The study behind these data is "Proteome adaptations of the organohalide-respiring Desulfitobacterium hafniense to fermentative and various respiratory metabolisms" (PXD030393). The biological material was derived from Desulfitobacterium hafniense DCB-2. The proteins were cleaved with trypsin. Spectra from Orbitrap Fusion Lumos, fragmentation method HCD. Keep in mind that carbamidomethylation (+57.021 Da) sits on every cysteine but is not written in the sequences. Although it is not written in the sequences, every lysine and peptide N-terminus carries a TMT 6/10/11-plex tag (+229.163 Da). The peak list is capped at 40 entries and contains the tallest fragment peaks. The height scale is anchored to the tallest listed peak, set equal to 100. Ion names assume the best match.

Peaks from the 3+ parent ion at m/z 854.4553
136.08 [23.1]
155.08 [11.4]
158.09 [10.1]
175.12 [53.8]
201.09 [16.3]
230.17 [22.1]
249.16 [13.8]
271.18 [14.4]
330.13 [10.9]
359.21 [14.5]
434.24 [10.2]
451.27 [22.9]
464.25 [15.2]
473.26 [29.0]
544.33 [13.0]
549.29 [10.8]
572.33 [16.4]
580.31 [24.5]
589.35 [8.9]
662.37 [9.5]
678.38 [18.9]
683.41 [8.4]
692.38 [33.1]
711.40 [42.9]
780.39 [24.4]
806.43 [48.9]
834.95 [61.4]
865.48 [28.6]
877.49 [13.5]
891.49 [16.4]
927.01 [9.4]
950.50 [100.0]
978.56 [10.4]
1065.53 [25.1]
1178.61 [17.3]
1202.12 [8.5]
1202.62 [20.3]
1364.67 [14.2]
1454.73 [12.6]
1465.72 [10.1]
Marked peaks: [(175.12, "y1 +R"), (451.27, "y3 +YI"), (580.31, "y4 +E"), (780.39, "y6 +AE"), (950.50, "y8 +GI"), (1065.53, "y9 +D"), (1178.61, "y10 +L"), (1364.67, "y12 +GE"), (1465.72, "y13 +T"), (359.21, "b1 +E"), (473.26, "b2 +N"), (572.33, "b3 +V"), (692.38, "b11²⁺"), (806.43, "b13²⁺ +LD"), (834.95, "b14²⁺ +G"), (891.49, "b15²⁺ +I"), (927.01, "b16²⁺ +A"), (158.09, "y1-NH3"), (271.18, "y2-NH3"), (434.24, "y3-NH3"), (711.40, "b4-NH3"), (865.48, "b6-NH3"), (978.56, "b7-NH3"), (544.33, "a3"), (155.08, "int(PG)"), (201.09, "int(AE)"), (330.13, "int(AEE)"), (136.08, "imm Y"), (230.17, "cleaved tag")]
Candidates:
* ENVRPGITTGELDGIAEEYIR [confident, 99%]
PTMs: only the fixed ones | Molecular formula: C108[13C]4H182N29[15N]O38 | Calculated monoisotopic mass: 2560.3336 Da | Precursor error: +4.1 ppm | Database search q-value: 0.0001 | Observed mass: 2560.344 Da